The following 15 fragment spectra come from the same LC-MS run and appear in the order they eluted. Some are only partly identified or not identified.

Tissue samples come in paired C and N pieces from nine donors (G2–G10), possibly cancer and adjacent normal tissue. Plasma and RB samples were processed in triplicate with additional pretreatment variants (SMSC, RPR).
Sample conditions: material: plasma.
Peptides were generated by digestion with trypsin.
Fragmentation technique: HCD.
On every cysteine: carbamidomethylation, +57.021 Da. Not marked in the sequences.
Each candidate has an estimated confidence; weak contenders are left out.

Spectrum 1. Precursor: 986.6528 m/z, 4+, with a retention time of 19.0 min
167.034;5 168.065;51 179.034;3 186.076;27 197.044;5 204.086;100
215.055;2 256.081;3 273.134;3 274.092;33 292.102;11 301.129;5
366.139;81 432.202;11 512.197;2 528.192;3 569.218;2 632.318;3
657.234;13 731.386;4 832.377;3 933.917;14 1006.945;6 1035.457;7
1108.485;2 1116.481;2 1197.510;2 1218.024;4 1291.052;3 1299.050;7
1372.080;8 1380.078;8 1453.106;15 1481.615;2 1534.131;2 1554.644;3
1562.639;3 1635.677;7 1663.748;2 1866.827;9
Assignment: HYTNSSQDVTVPCR, glycosylated (about 2280 Da of glycan, composition uncertain), 90%
Neutral mass: 3942.582 Da
Ions assigned: 168.065 HexNAc-2H2O | 186.076 HexNAc-H2O | 204.086 HexNAc | 273.134 a2 | 301.129 b2 | 366.139 HexHexNAc | 432.202 y3 | 512.197 HexHexNAcFuc | 528.192 Hex2HexNAc | 632.318 y5 | 731.386 y6 | 832.377 Y0 2+ | 933.917 Y1 2+ | 1006.945 Y1+Fuc 2+ | 1035.457 Y2 2+ | 1108.485 Y2+Fuc 2+ | 1116.481 b10-NH3 | 1197.510 Y4 2+ | 1663.748 Y0 | 1866.827 Y1

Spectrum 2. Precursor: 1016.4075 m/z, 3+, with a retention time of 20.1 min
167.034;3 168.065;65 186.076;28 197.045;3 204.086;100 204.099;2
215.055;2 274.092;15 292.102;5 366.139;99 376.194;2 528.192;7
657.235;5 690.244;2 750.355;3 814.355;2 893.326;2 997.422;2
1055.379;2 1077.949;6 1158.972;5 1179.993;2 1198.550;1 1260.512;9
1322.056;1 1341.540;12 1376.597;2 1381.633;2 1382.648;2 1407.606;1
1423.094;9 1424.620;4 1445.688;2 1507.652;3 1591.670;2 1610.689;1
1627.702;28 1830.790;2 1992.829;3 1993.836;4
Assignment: no confident match
Neutral mass: 3046.201 Da

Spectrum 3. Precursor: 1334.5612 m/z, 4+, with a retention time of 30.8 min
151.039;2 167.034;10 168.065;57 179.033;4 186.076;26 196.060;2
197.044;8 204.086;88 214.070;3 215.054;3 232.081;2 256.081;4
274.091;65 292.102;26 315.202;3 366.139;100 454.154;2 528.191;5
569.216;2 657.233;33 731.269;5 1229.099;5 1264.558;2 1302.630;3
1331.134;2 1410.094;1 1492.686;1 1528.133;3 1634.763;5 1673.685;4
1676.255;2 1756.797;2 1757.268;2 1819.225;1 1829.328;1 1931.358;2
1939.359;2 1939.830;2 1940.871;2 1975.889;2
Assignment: no reliable match
Neutral mass: 5334.216 Da

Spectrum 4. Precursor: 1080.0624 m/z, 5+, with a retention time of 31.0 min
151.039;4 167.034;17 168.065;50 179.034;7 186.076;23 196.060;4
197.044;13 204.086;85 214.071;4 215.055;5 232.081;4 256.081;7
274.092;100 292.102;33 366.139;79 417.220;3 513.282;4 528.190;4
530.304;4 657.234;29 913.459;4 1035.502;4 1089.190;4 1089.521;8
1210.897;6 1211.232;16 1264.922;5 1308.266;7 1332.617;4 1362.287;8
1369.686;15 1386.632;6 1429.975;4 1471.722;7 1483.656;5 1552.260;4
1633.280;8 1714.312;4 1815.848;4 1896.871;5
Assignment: none found
Neutral mass: 5395.276 Da

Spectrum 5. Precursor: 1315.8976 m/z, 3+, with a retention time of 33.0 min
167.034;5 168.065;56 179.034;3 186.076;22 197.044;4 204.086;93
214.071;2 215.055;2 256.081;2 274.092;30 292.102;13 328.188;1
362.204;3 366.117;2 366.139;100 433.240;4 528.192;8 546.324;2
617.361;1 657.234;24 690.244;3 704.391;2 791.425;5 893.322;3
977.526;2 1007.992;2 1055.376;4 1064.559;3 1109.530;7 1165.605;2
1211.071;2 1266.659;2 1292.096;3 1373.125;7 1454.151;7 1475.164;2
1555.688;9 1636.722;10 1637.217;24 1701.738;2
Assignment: VIDFNCTTSSVSSALANTK plus an N-glycan near 1931 Da; its composition is open, 90%
Neutral mass: 3944.671 Da
Ions assigned: 168.065 HexNAc-2H2O | 186.076 HexNAc-H2O | 204.086 HexNAc | 328.188 b3 | 362.204 y3 | 366.139 HexHexNAc | 433.240 y4 | 528.192 Hex2HexNAc | 546.324 y5 | 617.361 y6 | 704.391 y7 | 791.425 y8 | 977.526 y10 | 1007.992 Y0 2+ | 1064.559 y11 | 1109.530 Y1 2+ | 1165.605 y12 | 1211.071 Y2 2+ | 1266.659 y13 | 1292.096 Y3 2+ | 1373.125 Y4 2+ | 1454.151 Y5 2+

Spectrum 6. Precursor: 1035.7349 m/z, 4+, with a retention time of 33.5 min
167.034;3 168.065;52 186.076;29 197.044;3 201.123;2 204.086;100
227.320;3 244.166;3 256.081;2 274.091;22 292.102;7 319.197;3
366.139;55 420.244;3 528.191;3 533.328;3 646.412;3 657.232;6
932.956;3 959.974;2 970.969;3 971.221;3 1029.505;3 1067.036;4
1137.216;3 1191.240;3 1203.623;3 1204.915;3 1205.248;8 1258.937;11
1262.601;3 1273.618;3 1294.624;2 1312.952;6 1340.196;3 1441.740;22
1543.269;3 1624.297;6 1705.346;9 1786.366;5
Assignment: MVSHHNLTTGATLINEQWLLTTAK with an N-glycan of about 1461 Da, composition not settled, 90%
Neutral mass: 4138.910 Da
Ions assigned: 168.065 HexNAc-2H2O | 186.076 HexNAc-H2O | 201.123 y2-NH3 | 204.086 HexNAc | 319.197 y3 | 366.139 HexHexNAc | 420.244 y4 | 528.191 Hex2HexNAc | 533.328 y5 | 646.412 y6 | 1137.216 Y4 3+ | 1191.240 Y5 3+ | 1203.623 y10 | 1340.196 Y0 2+ | 1441.740 Y1 2+ | 1543.269 Y2 2+ | 1624.297 Y3 2+ | 1786.366 Y5 2+

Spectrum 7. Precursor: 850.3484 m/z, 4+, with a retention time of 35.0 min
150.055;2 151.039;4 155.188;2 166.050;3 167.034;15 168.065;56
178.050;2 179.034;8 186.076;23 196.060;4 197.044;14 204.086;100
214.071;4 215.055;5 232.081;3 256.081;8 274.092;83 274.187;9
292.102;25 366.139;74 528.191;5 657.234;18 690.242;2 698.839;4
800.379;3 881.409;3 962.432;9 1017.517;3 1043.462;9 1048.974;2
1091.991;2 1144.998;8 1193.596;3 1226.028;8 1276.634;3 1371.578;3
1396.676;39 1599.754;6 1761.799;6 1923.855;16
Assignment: no confident match
Neutral mass: 3397.364 Da

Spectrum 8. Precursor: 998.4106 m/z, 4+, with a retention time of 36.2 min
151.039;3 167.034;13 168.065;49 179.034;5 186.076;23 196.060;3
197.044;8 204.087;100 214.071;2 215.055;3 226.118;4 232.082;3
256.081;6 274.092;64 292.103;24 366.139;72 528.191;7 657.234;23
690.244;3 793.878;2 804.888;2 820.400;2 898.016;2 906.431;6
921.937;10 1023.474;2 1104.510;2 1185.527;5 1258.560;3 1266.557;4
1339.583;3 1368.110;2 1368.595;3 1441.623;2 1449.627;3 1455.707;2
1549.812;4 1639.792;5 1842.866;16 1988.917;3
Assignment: no reliable match
Neutral mass: 3989.613 Da

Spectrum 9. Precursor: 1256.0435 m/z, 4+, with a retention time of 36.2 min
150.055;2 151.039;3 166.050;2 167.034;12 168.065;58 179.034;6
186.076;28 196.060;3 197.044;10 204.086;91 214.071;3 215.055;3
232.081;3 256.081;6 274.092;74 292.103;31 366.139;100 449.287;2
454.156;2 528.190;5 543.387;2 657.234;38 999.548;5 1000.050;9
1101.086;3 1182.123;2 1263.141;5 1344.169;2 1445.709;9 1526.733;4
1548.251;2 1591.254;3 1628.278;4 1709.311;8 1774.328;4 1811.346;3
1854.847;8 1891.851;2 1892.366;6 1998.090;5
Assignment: none found
Neutral mass: 5020.145 Da

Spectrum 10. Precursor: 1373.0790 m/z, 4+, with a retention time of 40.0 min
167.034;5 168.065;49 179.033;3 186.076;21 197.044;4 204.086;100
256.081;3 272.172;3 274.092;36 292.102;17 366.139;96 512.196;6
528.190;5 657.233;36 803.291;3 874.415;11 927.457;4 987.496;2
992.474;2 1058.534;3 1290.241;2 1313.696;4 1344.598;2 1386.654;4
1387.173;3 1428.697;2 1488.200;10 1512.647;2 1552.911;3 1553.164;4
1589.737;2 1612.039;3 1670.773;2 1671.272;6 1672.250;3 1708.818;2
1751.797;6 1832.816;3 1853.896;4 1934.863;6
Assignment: N[+2715.9626]ISDGFDGIPDNVDAALALPAHSYSGR at M+1, 90%
Cleavages seen: 6 of 26
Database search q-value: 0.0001
Neutral mass: 5488.287 Da (M+1 peak)
Ions assigned: 168.065 HexNAc-2H2O | 186.076 HexNAc-H2O | 204.086 HexNAc | 274.092 NeuAc-H2O | 292.102 NeuAc | 366.139 HexHexNAc | 512.196 HexHexNAcFuc | 528.190 Hex2HexNAc | 657.233 HexHexNAcNeuAc | 874.415 y8 | 927.457 y18 2+ | 987.496 y9 | 992.474 Y1 3+ | 1058.534 y10 | 1313.696 y13 | 1344.598 b13 | 1386.654 Y0 2+ | 1428.697 y14 | 1488.200 Y1 2+ | 1512.647 b15-H2O | 1589.737 Y2 2+ | 1670.773 Y3 2+ | 1671.272 Y3 2+ iso1 | 1751.797 Y4 2+ | 1832.816 Y5 2+ | 1853.896 y18

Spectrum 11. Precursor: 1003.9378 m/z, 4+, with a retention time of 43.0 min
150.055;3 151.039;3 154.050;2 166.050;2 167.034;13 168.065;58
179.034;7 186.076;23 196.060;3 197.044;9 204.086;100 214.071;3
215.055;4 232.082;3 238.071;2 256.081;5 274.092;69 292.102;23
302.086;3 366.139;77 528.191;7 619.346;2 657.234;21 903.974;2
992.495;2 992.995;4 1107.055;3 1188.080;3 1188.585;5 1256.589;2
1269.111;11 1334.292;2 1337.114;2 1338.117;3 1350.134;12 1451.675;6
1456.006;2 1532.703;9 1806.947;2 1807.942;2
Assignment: no reliable match
Neutral mass: 4011.722 Da

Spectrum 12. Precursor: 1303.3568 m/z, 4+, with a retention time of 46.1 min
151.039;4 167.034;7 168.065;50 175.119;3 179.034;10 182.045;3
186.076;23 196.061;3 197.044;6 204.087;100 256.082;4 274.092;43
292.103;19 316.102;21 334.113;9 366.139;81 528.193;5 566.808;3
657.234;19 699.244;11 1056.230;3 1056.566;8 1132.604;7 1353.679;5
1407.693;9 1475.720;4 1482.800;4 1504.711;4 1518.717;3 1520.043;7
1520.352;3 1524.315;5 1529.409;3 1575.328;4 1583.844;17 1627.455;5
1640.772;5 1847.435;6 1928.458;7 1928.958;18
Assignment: unassigned
Neutral mass: 5209.398 Da

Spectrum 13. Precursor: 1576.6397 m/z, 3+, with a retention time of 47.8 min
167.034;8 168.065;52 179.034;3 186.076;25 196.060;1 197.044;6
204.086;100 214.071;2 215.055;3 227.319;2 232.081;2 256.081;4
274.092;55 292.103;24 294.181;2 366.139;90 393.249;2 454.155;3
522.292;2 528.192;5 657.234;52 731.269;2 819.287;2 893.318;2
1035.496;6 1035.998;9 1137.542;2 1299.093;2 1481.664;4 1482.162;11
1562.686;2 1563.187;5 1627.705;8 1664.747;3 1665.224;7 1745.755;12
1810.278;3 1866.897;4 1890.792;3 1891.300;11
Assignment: LGACN[+2861.0001]DTLQQLMEVFK, 90%
Cleavages seen: 3 of 15
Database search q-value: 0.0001
Neutral mass: 4726.897 Da
Ions assigned: 168.065 HexNAc-2H2O | 186.076 HexNAc-H2O | 204.086 HexNAc | 274.092 NeuAc-H2O | 292.103 NeuAc | 294.181 y2 | 366.139 HexHexNAc | 393.249 y3 | 522.292 y4 | 528.192 Hex2HexNAc | 657.234 HexHexNAcNeuAc | 1035.496 Y1 2+ | 1035.998 Y1 2+ iso1 | 1299.093 Y4 2+ | 1866.897 Y0

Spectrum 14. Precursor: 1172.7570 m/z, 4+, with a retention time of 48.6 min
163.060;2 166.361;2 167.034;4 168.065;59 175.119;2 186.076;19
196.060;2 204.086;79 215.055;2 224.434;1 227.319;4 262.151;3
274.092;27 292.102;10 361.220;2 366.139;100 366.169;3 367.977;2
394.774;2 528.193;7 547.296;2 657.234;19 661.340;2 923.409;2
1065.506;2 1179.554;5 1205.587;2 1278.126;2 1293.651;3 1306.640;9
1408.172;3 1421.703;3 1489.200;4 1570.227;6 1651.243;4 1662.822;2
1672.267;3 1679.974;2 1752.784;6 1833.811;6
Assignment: MLN[+2278.8092]TSSLLEQLNEQFNWVSR, 90%
Cleavages seen: 8 of 19
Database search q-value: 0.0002
Neutral mass: 4686.999 Da
Ions assigned: 168.065 HexNAc-2H2O | 175.119 y1 | 186.076 HexNAc-H2O | 204.086 HexNAc | 262.151 y2 | 274.092 NeuAc-H2O | 292.102 NeuAc | 361.220 y3 | 366.139 HexHexNAc | 528.193 Hex2HexNAc | 547.296 y4 | 657.234 HexHexNAcNeuAc | 661.340 y5 | 1065.506 y8 | 1179.554 y9 | 1306.640 Y1 2+ | 1408.172 Y2 2+ | 1489.200 Y3 2+ | 1570.227 Y4 2+ | 1651.243 Y5 2+ | 1662.822 y13

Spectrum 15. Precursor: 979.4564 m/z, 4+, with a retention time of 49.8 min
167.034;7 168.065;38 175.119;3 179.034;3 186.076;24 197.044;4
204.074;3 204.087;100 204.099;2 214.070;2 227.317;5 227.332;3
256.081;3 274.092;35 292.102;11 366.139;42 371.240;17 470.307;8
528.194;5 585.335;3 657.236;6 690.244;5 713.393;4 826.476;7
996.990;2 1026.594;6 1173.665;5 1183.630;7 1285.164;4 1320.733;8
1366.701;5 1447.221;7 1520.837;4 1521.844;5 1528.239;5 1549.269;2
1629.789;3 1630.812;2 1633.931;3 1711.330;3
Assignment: VSN[+1751.6242]QTLSLFFTVLQDVPVR, 90%
Cleavages seen: 11 of 18
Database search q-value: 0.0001
Neutral mass: 3913.796 Da
Ions assigned: 168.065 HexNAc-2H2O | 175.119 y1 | 186.076 HexNAc-H2O | 204.087 HexNAc | 274.092 NeuAc-H2O | 292.102 NeuAc | 366.139 HexHexNAc | 371.240 y3 | 470.307 y4 | 528.194 Hex2HexNAc | 585.335 y5 | 657.236 HexHexNAcNeuAc | 713.393 y6 | 826.476 y7 | 1026.594 y9 | 1173.665 y10 | 1183.630 Y1 2+ | 1285.164 Y2 2+ | 1320.733 y11 | 1447.221 Y4 2+ | 1520.837 y13 | 1521.844 y13 iso1 | 1528.239 Y5 2+ | 1633.931 y14